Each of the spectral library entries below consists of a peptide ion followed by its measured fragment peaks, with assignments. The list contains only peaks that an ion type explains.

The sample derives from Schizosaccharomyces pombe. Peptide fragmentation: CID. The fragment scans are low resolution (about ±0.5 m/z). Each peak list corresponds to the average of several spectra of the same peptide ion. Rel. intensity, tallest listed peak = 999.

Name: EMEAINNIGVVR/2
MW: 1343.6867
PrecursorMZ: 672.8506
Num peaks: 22
242.90 116 b2-H2O
274.30 262 y2
372.00 101 b3-H2O
373.30 154 y3
430.40 623 y4
443.00 500 b4-H2O or y8^2
542.90 211 y10^2
546.20 73 a5
574.10 311 b5
657.30 198 y6
658.40 106 y6 iso1
663.80 361 precursor-H2O^2
771.40 999 y7
772.50 215 y7 iso1
784.20 76 b7-H2O
884.40 375 y8
885.50 89 y8 iso1
897.30 352 b8-H2O
915.20 169 b8
955.30 302 b9-NH3 or y9
1071.30 191 b10
1084.50 92 y10
Assignment confidence: very strong, 99%